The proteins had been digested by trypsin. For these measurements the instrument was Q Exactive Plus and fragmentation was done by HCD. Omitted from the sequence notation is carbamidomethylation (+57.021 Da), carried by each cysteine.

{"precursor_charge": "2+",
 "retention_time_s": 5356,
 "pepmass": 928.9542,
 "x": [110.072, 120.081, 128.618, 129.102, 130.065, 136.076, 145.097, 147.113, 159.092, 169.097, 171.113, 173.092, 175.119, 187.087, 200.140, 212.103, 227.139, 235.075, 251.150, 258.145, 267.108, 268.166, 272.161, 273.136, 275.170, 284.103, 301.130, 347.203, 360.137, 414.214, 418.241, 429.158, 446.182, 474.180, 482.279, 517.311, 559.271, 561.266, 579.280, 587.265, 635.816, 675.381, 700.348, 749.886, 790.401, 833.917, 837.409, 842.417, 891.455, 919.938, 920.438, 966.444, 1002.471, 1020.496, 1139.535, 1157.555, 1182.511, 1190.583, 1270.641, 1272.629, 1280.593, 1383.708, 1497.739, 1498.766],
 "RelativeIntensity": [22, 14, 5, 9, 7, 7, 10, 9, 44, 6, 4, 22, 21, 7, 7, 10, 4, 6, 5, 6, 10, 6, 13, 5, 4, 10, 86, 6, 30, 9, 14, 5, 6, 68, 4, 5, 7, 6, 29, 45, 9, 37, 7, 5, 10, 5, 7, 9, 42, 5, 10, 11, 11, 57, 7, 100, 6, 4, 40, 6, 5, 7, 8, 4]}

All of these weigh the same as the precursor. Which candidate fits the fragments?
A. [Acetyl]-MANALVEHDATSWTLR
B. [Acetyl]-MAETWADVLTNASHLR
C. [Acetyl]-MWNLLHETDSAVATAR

Choice C, [Acetyl]-MWNLLHETDSAVATAR. Count the b and y ions that match: 4 for A, 2 for B and 21 for C.

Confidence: 99%
Annotated peaks:
- y1 +R, 175.119
- y3 +TA, 347.203
- y4 +A, 418.241
- y5 +V, 517.311
- y7 +SA, 675.381
- y8 +D, 790.401
- y9 +T, 891.455
- y10 +E, 1020.496
- y11 +H, 1157.555
- y11 2+, 579.280
- y12 +L, 1270.641
- y12 2+, 635.816
- y13 +L, 1383.708
- y15 2+ +WN, 842.417
- b2 +[Acetyl]-MW, 360.137
- b3 +N, 474.180
- b4 +L, 587.265
- b5 +L, 700.348
- b6 +H, 837.409
- b7 +E, 966.444
- b9 +TD, 1182.511
- y10-H2O, 1002.471
- y11-H2O, 1139.535
- y15-NH3 2+, 833.917
- a3, 446.182
- a4, 559.271
- p-H2O 2+, 919.938
- p-NH3 2+, 920.438
- internal AT-CO, 145.097
- internal AV, 171.113
- internal AT, 173.092
- internal LH, 251.150
- internal SAV, 258.145
- internal HE, 267.108
- internal VAT, 272.161
- internal WN-CO, 273.136
- internal WN, 301.130
- internal WNL, 414.214
- immonium H, 110.072
- immonium W, 159.092